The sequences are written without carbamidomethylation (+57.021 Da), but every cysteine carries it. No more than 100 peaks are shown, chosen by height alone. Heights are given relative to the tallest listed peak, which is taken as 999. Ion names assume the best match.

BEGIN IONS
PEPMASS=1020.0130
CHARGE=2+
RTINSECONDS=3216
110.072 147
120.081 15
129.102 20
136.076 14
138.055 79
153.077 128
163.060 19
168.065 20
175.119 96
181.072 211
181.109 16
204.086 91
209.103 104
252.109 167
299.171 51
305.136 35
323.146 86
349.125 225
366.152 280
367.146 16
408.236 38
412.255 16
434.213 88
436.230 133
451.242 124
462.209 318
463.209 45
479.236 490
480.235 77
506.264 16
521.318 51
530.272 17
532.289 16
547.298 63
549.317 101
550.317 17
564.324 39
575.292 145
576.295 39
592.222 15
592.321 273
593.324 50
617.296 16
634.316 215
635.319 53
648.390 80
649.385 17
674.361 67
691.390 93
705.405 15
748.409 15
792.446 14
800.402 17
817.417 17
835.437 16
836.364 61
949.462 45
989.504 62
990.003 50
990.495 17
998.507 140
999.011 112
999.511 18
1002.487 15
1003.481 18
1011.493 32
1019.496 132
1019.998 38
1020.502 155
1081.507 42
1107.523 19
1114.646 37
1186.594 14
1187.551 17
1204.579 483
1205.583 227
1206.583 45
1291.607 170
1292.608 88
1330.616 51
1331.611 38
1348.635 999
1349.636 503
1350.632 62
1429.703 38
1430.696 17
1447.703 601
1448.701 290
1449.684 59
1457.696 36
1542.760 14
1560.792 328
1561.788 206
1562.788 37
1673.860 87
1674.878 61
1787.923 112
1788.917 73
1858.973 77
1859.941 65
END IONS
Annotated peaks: 175.119 -> y1 +R; 506.264 -> y4 +TTE; 634.316 -> y5 +Q; 836.364 -> y7 +SD; 949.462 -> y8 +L; 1107.523 -> y10 +SA; 1204.579 -> y11 +P; 1291.607 -> y12 +S; 1348.635 -> y13 +G; 1447.703 -> y14 +V; 1560.792 -> y15 +L; 1673.860 -> y16 +L; 1787.923 -> y17 +N; 1858.973 -> y18 +A; 181.072 -> b1 +[Carbamyl]-H; 252.109 -> b2 +A; 366.152 -> b3 +N; 479.236 -> b4 +L; 592.321 -> b5 +L; 691.390 -> b6 +V; 748.409 -> b7 +G; 835.437 -> b8 +S; 617.296 -> y5-NH3; 1003.481 -> y9-NH3; 1187.551 -> y11-NH3; 1330.616 -> y13-H2O; 1429.703 -> y14-H2O; 1542.760 -> y15-H2O; 349.125 -> b3-NH3; 462.209 -> b4-NH3; 575.292 -> b5-NH3; 674.361 -> b6-NH3; 1002.487 -> b10-NH3; 153.077 -> a1; 451.242 -> a4; 564.324 -> a5; 1011.493 -> precursor-NH3^2+; 299.171 -> internal ANL; 412.255 -> internal ANLL; 110.072 -> immonium H; 463.209 -> b4-NH3 isotope; 480.235 -> b4 isotope; 576.295 -> b5-NH3 isotope; 593.324 -> b5 isotope; 635.319 -> y5 isotope; 1205.583 -> y11 isotope; 1206.583 -> y11 2nd isotope; 1292.608 -> y12 isotope; 1331.611 -> y13-H2O isotope; 1349.636 -> y13 isotope; 1350.632 -> y13 2nd isotope; 1430.696 -> y14-H2O isotope; 1448.701 -> y14 isotope; 1561.788 -> y15 isotope; 1562.788 -> y15 2nd isotope; 1674.878 -> y16 isotope; 1788.917 -> y17 isotope
Peptide call: [Carbamyl]-HANLLVGSPSALSDQTTER (0.99)
Elemental formula: C84H139N27O32; Monoisotopic mass: 2038.0079 Da; Protein match: Aspartate dehydrogenase domain-containing protein (ASPDH, A6ND91); Taxon: Homo sapiens; Precursor neutral mass: 2038.011 Da

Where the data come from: Origin (species): Homo sapiens. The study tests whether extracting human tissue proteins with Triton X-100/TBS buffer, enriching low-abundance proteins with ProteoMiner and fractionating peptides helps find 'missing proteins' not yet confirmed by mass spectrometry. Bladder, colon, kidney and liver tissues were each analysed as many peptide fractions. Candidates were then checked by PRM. Recorded for this sample: material: liver tissue; method: LC-MS/MS, Q Exactive HF. enzyme=trypsin. Fragmented by HCD.